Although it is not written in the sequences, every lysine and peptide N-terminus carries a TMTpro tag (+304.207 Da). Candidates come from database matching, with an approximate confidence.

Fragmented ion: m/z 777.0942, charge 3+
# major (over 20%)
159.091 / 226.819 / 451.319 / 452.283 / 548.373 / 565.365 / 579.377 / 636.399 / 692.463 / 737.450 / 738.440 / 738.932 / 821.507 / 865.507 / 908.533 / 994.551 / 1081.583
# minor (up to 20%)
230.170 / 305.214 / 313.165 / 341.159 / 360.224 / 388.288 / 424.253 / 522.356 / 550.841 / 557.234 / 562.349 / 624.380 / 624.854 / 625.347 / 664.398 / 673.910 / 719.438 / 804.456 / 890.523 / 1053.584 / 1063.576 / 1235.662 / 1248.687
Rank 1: FLATQESPGWSELQK
Confidence in the match: confident, 99%
Mods: only the fixed ones; Mass error: -0.1 ppm; Matched intensity: 68%; Cleavages seen: 13 of 14; Protein: LysR-family regulatory protein (Bd1127, Q6MNV3); Species: Bdellovibrio bacteriovorus; Neutral mass: 2328.261 Da; Order taken from the database: P8-G9
Peak annotations:
451.319 y1
579.377 y2
692.463 y3
821.507 y4
908.533 y5
1248.687 y8
624.854 y8++
452.283 b1
565.365 b2
636.399 b3
737.450 b4
865.507 b5
994.551 b6
1081.583 b7
1235.662 b9
562.349 y2-NH3
890.523 y5-H2O
719.438 b4-H2O
1063.576 b7-H2O
1053.584 a7
341.159 int PGW
557.234 int PGWSE
159.091 imm W
305.214 intact tag

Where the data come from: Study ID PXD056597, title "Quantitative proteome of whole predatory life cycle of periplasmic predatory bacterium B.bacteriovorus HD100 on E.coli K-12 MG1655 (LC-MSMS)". Sample from Bdellovibrio bacteriovorus HD100. Experimental condition: strain: HD100 and K-12 MG1655; material: cell pellet; genotype: wild type; medium: Ca/HEPES buffer. Proteins were cut into peptides with trypsin. Instrument: Orbitrap Fusion Lumos.